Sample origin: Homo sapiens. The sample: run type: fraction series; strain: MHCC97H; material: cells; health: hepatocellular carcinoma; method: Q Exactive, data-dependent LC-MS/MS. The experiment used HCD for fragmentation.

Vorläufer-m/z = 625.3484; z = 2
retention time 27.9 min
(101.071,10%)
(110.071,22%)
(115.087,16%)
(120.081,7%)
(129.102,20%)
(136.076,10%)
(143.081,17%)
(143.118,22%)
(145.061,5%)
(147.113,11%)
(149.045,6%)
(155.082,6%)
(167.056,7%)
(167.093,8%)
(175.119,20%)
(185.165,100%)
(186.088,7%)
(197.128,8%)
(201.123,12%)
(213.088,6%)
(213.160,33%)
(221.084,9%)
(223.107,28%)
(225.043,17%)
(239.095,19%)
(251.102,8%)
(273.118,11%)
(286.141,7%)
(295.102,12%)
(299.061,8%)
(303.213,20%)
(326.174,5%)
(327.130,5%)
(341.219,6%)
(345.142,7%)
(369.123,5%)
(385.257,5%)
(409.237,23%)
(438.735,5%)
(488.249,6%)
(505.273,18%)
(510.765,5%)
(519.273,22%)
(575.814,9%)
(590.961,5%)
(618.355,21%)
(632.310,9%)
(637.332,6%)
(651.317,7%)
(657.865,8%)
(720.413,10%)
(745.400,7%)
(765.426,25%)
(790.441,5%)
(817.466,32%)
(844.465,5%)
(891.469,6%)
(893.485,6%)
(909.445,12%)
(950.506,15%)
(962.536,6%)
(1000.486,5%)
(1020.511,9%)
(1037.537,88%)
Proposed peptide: VISGQFLSDRK
Est. probability: 99%
Modifications: none; Formula: C55H92N16O17; Calculated monoisotopic mass: 1248.6826 Da; Bonds covered: 9 of 10; From protein: 1-phosphatidylinositol 4,5-bisphosphate phosphodiesterase beta-3 (PLCB3, Q01970); Neutral mass: 1248.682 Da
Annotation: imm. Q = 101.071 | imm. F = 120.081 | y1-H2O = 129.102 | int. SG = 145.061 | y1 = 147.113 | a2 = 185.165 | int. GQ = 186.088 | int. IS = 201.123 | b2 = 213.160 | int. SGQ = 273.118 | y2 = 303.213 | y7-NH3^2+ = 438.735 | y4-NH3 = 488.249 | y4 = 505.273 | y9^2+ = 519.273 | y10^2+ = 575.814 | y5 = 618.355 | y6 = 765.426 | y7 = 893.485 | y8 = 950.506 | y9-NH3 = 1020.511 | y9 = 1037.537